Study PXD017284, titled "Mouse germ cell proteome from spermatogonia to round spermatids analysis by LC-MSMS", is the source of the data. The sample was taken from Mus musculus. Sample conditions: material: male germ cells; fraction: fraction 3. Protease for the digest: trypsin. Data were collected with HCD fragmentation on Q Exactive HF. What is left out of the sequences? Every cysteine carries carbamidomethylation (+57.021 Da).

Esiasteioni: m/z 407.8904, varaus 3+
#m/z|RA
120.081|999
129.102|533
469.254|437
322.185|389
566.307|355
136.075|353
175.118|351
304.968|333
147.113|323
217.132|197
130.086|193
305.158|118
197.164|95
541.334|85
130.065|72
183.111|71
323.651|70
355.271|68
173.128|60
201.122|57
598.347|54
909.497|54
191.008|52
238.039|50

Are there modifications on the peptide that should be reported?
No, there is none to report.

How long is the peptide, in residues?
Peptide length = 10 residues.

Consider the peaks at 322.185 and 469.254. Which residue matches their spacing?
Subtraction gives 147.069, which matches the residue mass of phenylalanine (F) (147.068).

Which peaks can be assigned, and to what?
175.118 (y1); 322.185 (y2); 469.254 (y3); 566.307 (y4); 355.271 (b3); 541.334 (b5); 305.158 (y2-NH3); 120.081 (immonium F)

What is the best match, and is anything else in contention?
{"KLLADDPFFR": "near certain, 99%"}

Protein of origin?
Atypical kinase COQ8B, mitochondrial (Coq8b, Q566J8), residues 300 to 309.